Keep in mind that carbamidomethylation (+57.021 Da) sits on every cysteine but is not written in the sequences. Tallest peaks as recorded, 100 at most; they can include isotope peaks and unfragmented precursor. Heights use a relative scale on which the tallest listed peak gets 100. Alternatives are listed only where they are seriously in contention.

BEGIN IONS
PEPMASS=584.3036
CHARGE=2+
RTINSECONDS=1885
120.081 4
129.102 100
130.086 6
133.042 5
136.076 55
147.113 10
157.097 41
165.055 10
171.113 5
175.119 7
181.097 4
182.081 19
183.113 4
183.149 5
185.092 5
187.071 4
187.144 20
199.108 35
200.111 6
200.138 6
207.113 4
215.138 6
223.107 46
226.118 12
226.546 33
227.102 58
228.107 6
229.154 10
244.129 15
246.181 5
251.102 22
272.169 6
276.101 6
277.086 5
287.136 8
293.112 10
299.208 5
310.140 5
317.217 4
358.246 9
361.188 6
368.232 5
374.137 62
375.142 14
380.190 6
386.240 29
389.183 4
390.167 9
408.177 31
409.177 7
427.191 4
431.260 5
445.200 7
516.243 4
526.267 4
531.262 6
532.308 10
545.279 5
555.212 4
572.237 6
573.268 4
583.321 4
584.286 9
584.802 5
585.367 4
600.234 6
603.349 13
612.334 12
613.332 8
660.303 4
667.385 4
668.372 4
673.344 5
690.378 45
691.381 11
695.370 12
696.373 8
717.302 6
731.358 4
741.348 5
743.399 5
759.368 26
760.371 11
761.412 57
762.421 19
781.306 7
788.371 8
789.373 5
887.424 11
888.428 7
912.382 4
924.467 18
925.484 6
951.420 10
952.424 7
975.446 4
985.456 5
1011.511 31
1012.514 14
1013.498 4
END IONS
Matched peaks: 147.113 = y1 +K | 246.181 = y2 +V | 317.217 = y3 +A | 431.260 = y4 +N | 532.308 = y5 +T | 603.349 = y6 +A | 690.378 = y7 +S | 761.412 = y8 +A | 924.467 = y9 +Y | 1011.511 = y10 +S | 157.097 = b2 +GV | 244.129 = b3 +S | 130.086 = y1-17 | 229.154 = y2-17 | 299.208 = y3-18 | 673.344 = y7-17 | 743.399 = y8-18 | 226.118 = b3-18 | 389.183 = b4-18 | 129.102 = a2 | 287.136 = int ATN | 136.076 = immonium Y | 691.381 = y7+i | 762.421 = y8+i | 1012.514 = y10+i
Proposed peptides:
1) GVSYASATNAVK: 99%
Modified residues: none
Molecular formula: C50H82N14O18
Monoisotopic mass: 1166.5932 Da
Precursor mass error: -0.4 ppm
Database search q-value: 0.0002
From protein: Metal-dependent transcriptional regulator (CBS1_00835, A0ABX5QQ90)
Species: Fervidobacterium changbaicum
Neutral mass: 1166.593 Da
Stretches of unproven order: G1-V2
Likely also present: KASVPEM(ox)PEY (2+), giving 182.081 = y1 | 200.138 = b2 | 386.240 = b4 | 408.177 = y3 | 555.212 = y4 | 612.334 = b6 | 759.368 = b7 | 781.306 = y6

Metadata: Source organism: Fervidobacterium changbaicum. Experimental condition: strain: CBS-1; genome: CP026721. The digesting enzyme was trypsin. MS used: Orbitrap Exploris 480.